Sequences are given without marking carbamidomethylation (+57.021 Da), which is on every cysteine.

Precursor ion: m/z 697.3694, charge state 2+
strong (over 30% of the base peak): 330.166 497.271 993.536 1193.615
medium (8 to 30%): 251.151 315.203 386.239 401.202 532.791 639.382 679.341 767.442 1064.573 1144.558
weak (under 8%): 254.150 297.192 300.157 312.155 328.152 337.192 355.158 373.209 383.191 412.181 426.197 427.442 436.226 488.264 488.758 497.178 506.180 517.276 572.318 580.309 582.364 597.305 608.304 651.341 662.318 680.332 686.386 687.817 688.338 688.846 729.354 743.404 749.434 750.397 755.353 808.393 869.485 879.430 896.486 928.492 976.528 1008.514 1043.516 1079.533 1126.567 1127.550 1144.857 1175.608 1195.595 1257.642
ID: TVEAPEQGPVAPAK
ID confidence: near certain
Runners-up: none close
Modifications: none
Formula: C61H100N16O21
Mass error: -0.5 ppm
Backbone bonds with an ion: 9 of 13
From protein: OmpA domain protein (MXAN_3163, Q1D7K7)
Position in protein: 227-240
Protein's organism: Myxococcus xanthus
Matched peaks:
internal-GPV	254.150
y(3)-H2O	297.192
internal-VEA	300.157
b(3)-H2O	312.155
y(3)	315.203
b(3)	330.166
a(4)	373.209
b(4)-H2O	383.191
y(4)	386.239
b(4)	401.202
internal-PEQG	412.181
internal-APEQ	426.197
y(10)-H2O(2+)	488.264
y(10)-NH3(2+)	488.758
y(10)(2+)	497.271
y(11)(2+)	532.791
y(6)	582.364
y(12)(2+)	597.305
internal-PEQGPV	608.304
y(7)	639.382
b(7)	755.353
y(8)	767.442
y(9)	896.486
y(10)	993.536
y(11)	1064.573
b(11)	1079.533
y(12)-H2O	1175.608
y(12)	1193.615

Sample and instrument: Taxonomy: Myxococcus xanthus DK 1622. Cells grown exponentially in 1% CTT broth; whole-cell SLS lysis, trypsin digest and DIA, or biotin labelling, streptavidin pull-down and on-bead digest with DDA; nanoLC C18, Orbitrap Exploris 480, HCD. Sample details: strain: DK1622 background; material: cells. Enzyme: trypsin. For these measurements the instrument was Orbitrap Exploris 480 and fragmentation was done by HCD.